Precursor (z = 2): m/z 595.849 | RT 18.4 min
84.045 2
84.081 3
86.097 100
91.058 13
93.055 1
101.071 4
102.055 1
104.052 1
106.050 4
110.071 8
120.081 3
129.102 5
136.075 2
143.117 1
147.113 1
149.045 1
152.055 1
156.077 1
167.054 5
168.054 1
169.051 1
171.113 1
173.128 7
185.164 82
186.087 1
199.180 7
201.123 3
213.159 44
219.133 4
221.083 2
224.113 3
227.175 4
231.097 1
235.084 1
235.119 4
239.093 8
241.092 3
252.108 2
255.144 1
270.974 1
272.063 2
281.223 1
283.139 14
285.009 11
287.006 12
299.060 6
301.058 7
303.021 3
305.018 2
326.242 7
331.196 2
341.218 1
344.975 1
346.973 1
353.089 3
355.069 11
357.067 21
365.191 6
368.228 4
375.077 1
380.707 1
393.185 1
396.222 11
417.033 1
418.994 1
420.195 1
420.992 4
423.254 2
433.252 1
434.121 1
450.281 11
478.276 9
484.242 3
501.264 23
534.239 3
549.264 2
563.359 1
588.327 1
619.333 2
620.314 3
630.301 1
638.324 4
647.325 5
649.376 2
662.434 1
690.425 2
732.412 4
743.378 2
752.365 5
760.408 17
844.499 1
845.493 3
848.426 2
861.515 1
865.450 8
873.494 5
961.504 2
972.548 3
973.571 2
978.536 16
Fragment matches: y(1) (106.050), y(2) (219.133), y(5) (501.264), y(6) (638.324), y(7) (752.365), y(8) (865.450), y(9) (978.536), b(2) (213.159), b(3) (326.242), b(6) (690.425), b(8) (844.499), b(9) (972.548), y(2)-H2O (201.123), y(5)-NH3 (484.242), y(6)-H2O (620.314), y(8)-NH3 (848.426), y(9)-NH3 (961.504), b(9)-NH3 2+ (478.276), a(2) (185.164), a(6) (662.434), GQ internal (186.087), II-CO internal (199.180), NH-CO internal (224.113), II internal (227.175), HP internal (235.119), NH internal (252.108), PGQ internal (283.139), ILN internal (341.218), LNH internal (365.191), PGQI internal (396.222), HPGQ internal (420.195), Imm-Q-NH3 (84.045), Imm-L/I (86.097), Imm-Q (101.071), Imm-H (110.071)
Leading candidate: VIILNHPGQIS
Conf.: very high, 99%
Molecular formula: C54H91N15O15 | Theoretical neutral mass: 1189.6819 Da | Explained intensity: 63% | Cleavages seen: 8 of 10 | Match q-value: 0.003 | Observed mass: 1189.683 Da | Order not shown by the fragments: V1-I2, P7-G8

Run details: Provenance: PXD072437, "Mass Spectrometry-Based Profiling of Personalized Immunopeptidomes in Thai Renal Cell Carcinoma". The analysed material came from Homo sapiens. Experimental condition: material: kidney tumour tissue; clinical group: renal cell carcinoma; extract: HLA class I immunopeptides (W6/32 immunoprecipitation); fraction: 2. Take into account that no protease digestion was applied to these peptides. Acquisition was done on Q Exactive HF.